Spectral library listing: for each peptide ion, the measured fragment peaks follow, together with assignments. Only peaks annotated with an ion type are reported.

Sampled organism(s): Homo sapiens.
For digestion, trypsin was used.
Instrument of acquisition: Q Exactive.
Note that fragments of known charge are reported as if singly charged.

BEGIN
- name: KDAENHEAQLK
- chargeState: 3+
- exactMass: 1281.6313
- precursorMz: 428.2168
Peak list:
pic 147.11 intensité 44 y1
pic 159.08 intensité 14 DA-28 internal
pic 187.07 intensité 14 DA internal
pic 200.10 intensité 6 AQ internal
pic 227.10 intensité 5 b2-17
pic 242.19 intensité 5 y2-18
pic 244.13 intensité 5 b2
pic 260.20 intensité 25 y2
pic 329.15 intensité 5 EAQ internal
pic 339.65 intensité 4 b6-17^2
pic 363.20 intensité 18 y6^2
pic 388.25 intensité 5 y3
pic 439.68 intensité 6 b8-17^2
pic 459.29 intensité 32 y4
pic 476.23 intensité 8 y8-17^2
pic 503.72 intensité 17 b9-17^2
pic 541.22 intensité 21 b5-17
pic 588.34 intensité 57 y5
pic 725.39 intensité 6 y6
pic 807.33 intensité 11 b7-17
pic 895.39 intensité 11 b8
pic 968.47 intensité 12 y8
pic 1039.52 intensité 36 y9
pic 1137.52 intensité 56 y10-17
pic 1154.54 intensité 100 y10
END
Reliability: 99%

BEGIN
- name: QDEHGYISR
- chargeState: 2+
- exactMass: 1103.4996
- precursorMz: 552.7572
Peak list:
pic 175.12 intensité 8 y1
pic 226.08 intensité 6 b2-18
pic 262.15 intensité 7 y2
pic 375.24 intensité 7 y3
pic 422.21 intensité 5 y7-18^2
pic 431.22 intensité 16 y7^2
pic 488.73 intensité 6 y8^2
pic 492.18 intensité 5 b4-18
pic 493.17 intensité 13 b4-17
pic 543.75 intensité 100 precursor-18^2
pic 550.19 intensité 5 b5-17
pic 595.32 intensité 77 y5
pic 732.38 intensité 58 y6
pic 861.41 intensité 8 y7
pic 976.44 intensité 6 y8
pic 1104.50 intensité 48 precursor
END
Reliability: 99%